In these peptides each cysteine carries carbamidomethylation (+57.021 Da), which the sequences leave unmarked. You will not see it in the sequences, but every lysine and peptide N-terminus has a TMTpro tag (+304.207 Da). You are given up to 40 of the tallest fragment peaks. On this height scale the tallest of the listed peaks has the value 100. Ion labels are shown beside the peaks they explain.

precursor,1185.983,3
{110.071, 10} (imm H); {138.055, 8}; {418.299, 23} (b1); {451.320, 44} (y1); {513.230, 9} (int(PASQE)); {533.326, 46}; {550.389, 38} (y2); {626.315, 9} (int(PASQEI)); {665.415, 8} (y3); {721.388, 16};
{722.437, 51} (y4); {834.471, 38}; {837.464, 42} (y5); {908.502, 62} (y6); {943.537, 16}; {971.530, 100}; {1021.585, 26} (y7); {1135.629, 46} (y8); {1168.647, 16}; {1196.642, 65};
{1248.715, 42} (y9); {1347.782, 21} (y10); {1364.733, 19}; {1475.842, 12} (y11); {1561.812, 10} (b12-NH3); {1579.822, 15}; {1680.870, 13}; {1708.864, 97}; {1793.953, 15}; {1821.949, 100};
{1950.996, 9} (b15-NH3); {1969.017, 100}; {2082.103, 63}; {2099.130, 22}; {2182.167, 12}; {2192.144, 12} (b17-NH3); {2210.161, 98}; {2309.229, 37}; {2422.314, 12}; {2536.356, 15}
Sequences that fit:
1. INGMIHPQPASQEIFLQVLNLADGDVK (0.90)
PTMs: only the fixed ones
Chemical formula: C147[13C]14H261N37[15N]4O46S
Monoisotopic mass: 3554.9416 Da
Matched intensity: 34%
Backbone bonds with an ion: 12 of 26
Measured neutral mass: 3554.927 Da
Residues the ladder does not order: N2-L16

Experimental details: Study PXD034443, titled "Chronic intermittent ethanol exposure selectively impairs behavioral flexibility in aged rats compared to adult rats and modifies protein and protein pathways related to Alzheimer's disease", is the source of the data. The sample was prepared from Rattus norvegicus. The sample: material: hippocampus; time: aged (70 weeks old at start); tmt mix: ethanol gavage and water gavage rats; fraction: 6. Peptides were produced with trypsin as the protease. The mass spectrometer was Q Exactive HF.